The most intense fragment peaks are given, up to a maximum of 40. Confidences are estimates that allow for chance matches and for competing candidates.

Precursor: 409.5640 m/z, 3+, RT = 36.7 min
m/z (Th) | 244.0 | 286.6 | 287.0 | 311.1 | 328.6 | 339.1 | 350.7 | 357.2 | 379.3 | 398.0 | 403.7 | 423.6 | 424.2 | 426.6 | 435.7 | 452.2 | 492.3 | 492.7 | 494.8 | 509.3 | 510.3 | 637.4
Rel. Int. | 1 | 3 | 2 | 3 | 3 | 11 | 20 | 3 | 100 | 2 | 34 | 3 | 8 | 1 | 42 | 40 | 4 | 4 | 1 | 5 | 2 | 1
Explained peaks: 286.6 = y6^2+; 339.1 = b3-H2O; 350.7 = y7^2+; 357.2 = b3; 379.3 = y8^2+; 403.7 = prec-H2O^3+; 435.7 = y9^2+; 452.2 = b4-H2O; 492.3 = y10^2+; 509.3 = b5-H2O
Peptide call: ENILGKPGDGAR
Certainty: 0.90
Mods: none
Elemental formula: C51H87N17O18
Explained intensity: 89%
From protein: Acyl-CoA dehydrogenase domain-containing protein (dsmv_3829, S7VHI5)
Location: 50-61

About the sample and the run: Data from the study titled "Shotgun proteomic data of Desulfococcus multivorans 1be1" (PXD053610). The sample under study is from Desulfococcus multivorans DSM 2059. Conditions of this sample: strain: 1be1 (DSM 2059); material: cells; extract: whole-cell lysate, tryptic digest (soluble proteins, shotgun). The sample was digested using trypsin. Mass spectrometer: Bruker Daltonics amaZon series. Fragment m/z values are accurate only to about 0.5.